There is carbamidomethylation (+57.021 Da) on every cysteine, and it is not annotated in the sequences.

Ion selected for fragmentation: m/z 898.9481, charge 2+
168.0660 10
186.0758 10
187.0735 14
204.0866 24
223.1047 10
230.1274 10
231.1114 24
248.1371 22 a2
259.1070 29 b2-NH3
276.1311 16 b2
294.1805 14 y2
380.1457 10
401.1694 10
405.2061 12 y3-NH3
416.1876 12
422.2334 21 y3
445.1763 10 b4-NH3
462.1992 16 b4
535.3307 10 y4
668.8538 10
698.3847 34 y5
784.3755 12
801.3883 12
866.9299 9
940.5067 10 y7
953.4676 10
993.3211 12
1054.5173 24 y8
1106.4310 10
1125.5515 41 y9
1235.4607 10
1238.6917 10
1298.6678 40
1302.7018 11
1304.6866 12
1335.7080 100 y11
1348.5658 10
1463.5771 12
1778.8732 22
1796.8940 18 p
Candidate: QFGEPLANNQYLQFK (0.99)
Modifications: none | Molecular formula: C83H121N21O24 | Calculated monoisotopic mass: 1795.8893 Da | Explained intensity: 53% | Backbone bonds with an ion: 9 of 14 | Protein match: Isobutyryl-CoA dehydrogenase, mitochondrial (ACAD8, A0A8D1AWR9) | Position in protein: 304-318 | Taxon: Sus scrofa | Observed mass: 1795.882 Da

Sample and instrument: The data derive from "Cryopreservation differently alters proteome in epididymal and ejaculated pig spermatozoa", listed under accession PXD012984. Origin (species): Sus scrofa domesticus. Protease: trypsin. The data come from TripleTOF 5600.